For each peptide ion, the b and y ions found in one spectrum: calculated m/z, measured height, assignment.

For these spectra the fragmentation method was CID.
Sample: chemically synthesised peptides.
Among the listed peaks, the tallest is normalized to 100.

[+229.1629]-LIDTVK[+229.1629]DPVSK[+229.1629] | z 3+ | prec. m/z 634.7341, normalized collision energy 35
343.254	3	b1
376.276	2	y1
456.338	2	b2
463.308	4	y2
564.873	5	b6²⁺
566.361	3	y6²⁺
571.365	13	b3
615.895	2	y7²⁺
622.387	100	b7²⁺
659.429	53	y4
666.419	15	y8²⁺
672.413	1	b4
720.447	3	b9²⁺
723.932	4	y9²⁺
771.481	1	b5
774.456	2	y5
780.474	7	y10²⁺
1243.766	1	b7

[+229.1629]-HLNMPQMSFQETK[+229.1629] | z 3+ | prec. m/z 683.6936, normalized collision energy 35
297.682	2	b3²⁺
363.202	3	b4²⁺
367.229	5	b1
376.276	24	y1
411.728	4	b5²⁺
441.250	4	y5²⁺
475.758	49	b6²⁺
477.323	55	y2
480.313	3	b2
484.766	1	y6²⁺
541.278	34	b7²⁺
550.286	4	y7²⁺
584.794	20	b8²⁺
594.356	9	b3
606.366	55	y3
658.328	12	b9²⁺
662.842	41	y9²⁺
722.357	66	b10²⁺
725.397	41	b4
728.362	5	y10²⁺
734.425	49	y4
785.384	1	y11²⁺
786.879	100	b11²⁺
822.449	1	b5
837.402	28	b12²⁺
841.926	1	y12²⁺
881.493	18	y5
950.508	12	b6
968.525	15	y6
1081.548	8	b7
1099.566	4	y7
1168.580	5	b8
1315.649	5	b9

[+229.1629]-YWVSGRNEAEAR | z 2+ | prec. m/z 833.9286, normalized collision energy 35
246.156	28	y2
393.234	12	b1
446.236	21	y4
546.793	4	b7²⁺
575.278	7	y5
579.313	12	b2
611.314	5	b8²⁺
637.815	5	y11²⁺
646.833	7	b9²⁺
678.381	12	b3
689.321	11	y6
711.354	18	b10²⁺
746.873	28	b11²⁺
765.413	5	b4
822.435	2	b5
902.444	5	y8
978.536	7	b6
989.476	5	y9
1088.544	2	y10
1092.579	4	b7
1221.621	37	b8
1274.624	4	y11
1292.658	5	b9
1421.701	100	b10
1492.738	26	b11

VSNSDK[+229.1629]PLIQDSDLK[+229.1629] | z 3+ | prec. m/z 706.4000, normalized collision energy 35
301.151	10	b3
376.276	48	y1
388.183	5	b4
430.737	5	b6²⁺
479.264	5	b7²⁺
489.360	24	y2
503.210	10	b5
524.298	14	y7²⁺
535.806	14	b8²⁺
580.840	5	y8²⁺
592.348	38	b9²⁺
604.387	24	y3
629.366	57	y9²⁺
656.377	48	b10²⁺
691.419	100	y4
757.407	14	b12²⁺
806.446	43	y5
807.995	29	y10²⁺
814.920	24	b13²⁺
860.468	43	b6
865.509	10	y11²⁺
871.462	43	b14²⁺
909.025	14	y12²⁺
934.504	48	y6
966.046	10	y13²⁺
1047.588	10	y7
1070.604	14	b8
1160.672	14	y8
1183.688	14	b9
1257.725	14	y9

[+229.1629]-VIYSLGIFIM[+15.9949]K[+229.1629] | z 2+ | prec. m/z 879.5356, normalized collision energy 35
329.239	55	b1
376.276	64	y1
442.323	80	b2
477.288	5	y6²⁺
523.311	27	y2
533.830	8	y7²⁺
577.346	15	y8²⁺
605.386	73	b3
636.395	30	y3
658.878	9	y9²⁺
692.418	81	b4
715.420	22	y10²⁺
783.464	57	y4
805.502	100	b5
862.524	73	b6
896.548	15	y5
953.569	76	y6
975.608	91	b7
1066.653	35	y7
1122.676	35	b8
1153.685	49	y8
1235.760	49	b9
1316.749	45	y9
1382.796	18	b10
1429.833	43	y10

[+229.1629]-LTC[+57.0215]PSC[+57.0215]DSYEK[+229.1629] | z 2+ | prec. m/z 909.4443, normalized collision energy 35
343.254	18	b1
376.276	22	y1
444.302	16	b2
505.318	12	y2
604.333	28	b3
607.782	4	y8²⁺
668.382	8	y3
687.797	2	y9²⁺
701.385	2	b4
738.321	2	y10²⁺
755.414	100	y4
788.417	6	b5
870.441	12	y5
948.448	5	b6
1030.471	8	y6
1063.475	80	b7
1117.503	8	y7
1150.507	6	b8
1214.556	73	y8
1313.570	5	b9
1374.587	18	y9
1442.613	17	b10
1475.634	29	y10

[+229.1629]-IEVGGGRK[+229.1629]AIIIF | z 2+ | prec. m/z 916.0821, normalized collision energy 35
343.254	8	b1
472.297	9	b2
571.365	4	b3
628.387	6	b4
663.917	22	b9²⁺
680.437	10	y11²⁺
685.408	2	b5
720.459	41	b10²⁺
742.430	1	b6
744.959	2	y12²⁺
777.001	100	b11²⁺
833.543	77	b12²⁺
898.531	9	b7
933.633	2	y6
1203.777	3	y9
1260.799	8	y10
1359.867	6	y11
1439.910	2	b10
1488.910	5	y12

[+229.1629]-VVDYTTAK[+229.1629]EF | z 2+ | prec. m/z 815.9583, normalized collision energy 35
329.239	20	b1
428.307	13	b2
543.334	95	b3
544.795	19	y7²⁺
652.387	13	y3
668.897	48	b8²⁺
706.397	13	b4
723.424	14	y4
733.419	75	b9²⁺
824.472	10	y5
908.493	6	b6
925.519	19	y6
979.530	6	b7
1088.583	100	y7
1203.609	27	y8
1302.678	37	y9

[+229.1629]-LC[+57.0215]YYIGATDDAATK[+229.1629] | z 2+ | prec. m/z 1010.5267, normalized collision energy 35
343.254	8	b1
376.276	21	y1
475.753	5	y7²⁺
477.323	20	y2
503.285	19	b2
548.361	12	y3
619.398	88	y4
666.348	34	b3
734.425	56	y5
829.412	81	b4
849.452	15	y6
942.496	75	b5
950.499	29	y7
999.517	17	b6
1021.536	11	y8
1070.554	23	b7
1078.558	100	y9
1171.602	9	b8
1191.642	42	y10
1286.629	41	b9
1354.705	25	y11
1401.656	63	b10
1472.693	10	b11
1517.769	13	y12
1543.730	12	b12
1644.778	4	b13
1677.799	15	y13

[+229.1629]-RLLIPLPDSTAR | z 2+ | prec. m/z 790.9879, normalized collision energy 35
246.156	1	y2
386.271	14	b1
434.236	89	y4
468.334	2	b6²⁺
485.272	1	y9²⁺
499.355	3	b2
549.263	1	y5
574.374	9	b8²⁺
612.439	6	b3
617.890	3	b9²⁺
646.315	7	y6
668.414	4	b10²⁺
703.932	8	b11²⁺
725.523	21	b4
759.400	60	y7
856.452	22	y8
935.660	9	b6
969.536	7	y9
1082.620	8	y10
1147.740	100	b8
1195.704	23	y11
1335.820	1	b10
1406.857	10	b11

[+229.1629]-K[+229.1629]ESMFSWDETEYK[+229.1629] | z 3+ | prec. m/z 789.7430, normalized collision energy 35
294.218	1	b1²⁺
358.739	11	b2²⁺
376.276	24	y1
402.255	7	b3²⁺
467.775	8	b4²⁺
539.339	43	y2
541.309	29	b5²⁺
584.825	31	b6²⁺
587.428	4	b1
643.809	1	y8²⁺
668.382	37	y3
677.865	15	b7²⁺
716.471	4	b2
717.343	3	y9²⁺
735.379	100	b8²⁺
769.429	40	y4
782.863	2	y10²⁺
799.900	17	b9²⁺
803.503	1	b3
850.424	15	b10²⁺
898.472	31	y5
914.945	27	b11²⁺
934.543	5	b4
996.477	13	b12²⁺
1013.499	22	y6
1081.612	6	b5
1168.644	4	b6
1199.578	10	y7
1286.610	6	y8
1354.723	1	b7
1433.679	3	y9
1469.750	2	b8
1598.792	1	b9
1651.751	1	y11

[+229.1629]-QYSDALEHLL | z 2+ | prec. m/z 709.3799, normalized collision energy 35
382.245	4	y3
511.287	1	y4
521.292	1	b2
530.769	1	y9²⁺
587.291	100	b8²⁺
643.833	72	b9²⁺
723.351	9	b4
794.388	4	b5
907.472	7	b6
1036.515	27	b7
1173.574	1	b8

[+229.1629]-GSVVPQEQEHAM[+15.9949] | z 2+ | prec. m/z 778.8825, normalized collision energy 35
287.192	2	b1
374.149	16	y3
473.292	26	b3
503.192	3	y4
572.361	91	b4
592.274	4	y10²⁺
631.250	5	y5
660.841	90	b10²⁺
669.413	4	b5
696.359	100	b11²⁺
760.293	21	y6
797.472	7	b6
926.514	18	b7
985.404	43	y8
1054.573	14	b8
1084.473	5	y9
1183.616	32	b9
1270.573	1	y11
1320.675	3	b10